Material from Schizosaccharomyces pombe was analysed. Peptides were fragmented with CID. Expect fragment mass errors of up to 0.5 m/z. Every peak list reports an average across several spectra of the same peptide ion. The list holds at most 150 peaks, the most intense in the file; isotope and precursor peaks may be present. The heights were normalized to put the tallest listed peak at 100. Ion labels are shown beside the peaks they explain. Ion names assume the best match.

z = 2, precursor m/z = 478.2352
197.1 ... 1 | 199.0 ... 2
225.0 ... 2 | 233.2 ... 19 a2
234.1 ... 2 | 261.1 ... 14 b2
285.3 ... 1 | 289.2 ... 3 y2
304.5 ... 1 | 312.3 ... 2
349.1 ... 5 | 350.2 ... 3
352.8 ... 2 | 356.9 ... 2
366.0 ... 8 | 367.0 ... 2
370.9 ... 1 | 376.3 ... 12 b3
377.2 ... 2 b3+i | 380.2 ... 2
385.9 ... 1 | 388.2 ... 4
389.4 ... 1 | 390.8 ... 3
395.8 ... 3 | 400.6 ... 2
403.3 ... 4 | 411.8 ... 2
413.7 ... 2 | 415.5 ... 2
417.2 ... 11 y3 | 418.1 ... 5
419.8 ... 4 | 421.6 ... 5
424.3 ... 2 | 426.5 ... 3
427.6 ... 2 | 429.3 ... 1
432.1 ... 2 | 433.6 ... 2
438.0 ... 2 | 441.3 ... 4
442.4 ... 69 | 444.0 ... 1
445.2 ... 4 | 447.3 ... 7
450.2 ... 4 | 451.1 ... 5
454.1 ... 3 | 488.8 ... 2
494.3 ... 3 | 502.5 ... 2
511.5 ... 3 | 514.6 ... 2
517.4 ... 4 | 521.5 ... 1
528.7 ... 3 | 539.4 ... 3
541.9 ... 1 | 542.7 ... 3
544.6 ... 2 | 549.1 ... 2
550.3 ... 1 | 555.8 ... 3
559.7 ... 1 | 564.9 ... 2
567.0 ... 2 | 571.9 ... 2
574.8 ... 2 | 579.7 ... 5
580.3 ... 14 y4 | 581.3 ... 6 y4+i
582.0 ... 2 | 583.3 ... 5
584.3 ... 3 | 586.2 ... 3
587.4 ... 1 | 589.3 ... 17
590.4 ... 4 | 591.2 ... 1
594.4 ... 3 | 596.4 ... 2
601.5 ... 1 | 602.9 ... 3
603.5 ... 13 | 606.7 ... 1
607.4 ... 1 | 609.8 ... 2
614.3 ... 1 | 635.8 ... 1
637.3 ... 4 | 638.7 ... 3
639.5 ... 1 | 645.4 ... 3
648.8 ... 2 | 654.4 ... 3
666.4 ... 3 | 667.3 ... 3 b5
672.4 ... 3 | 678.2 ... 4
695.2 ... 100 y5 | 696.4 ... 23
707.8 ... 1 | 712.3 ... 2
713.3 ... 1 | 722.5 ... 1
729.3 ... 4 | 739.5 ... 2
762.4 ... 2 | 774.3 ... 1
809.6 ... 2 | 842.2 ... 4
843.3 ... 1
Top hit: LFDYQNR
ID confidence: 0.95
Other candidates: none
Molecular formula: C43H62N12O13 | Monoisotopic mass: 954.4559 Da | Explained intensity: 33%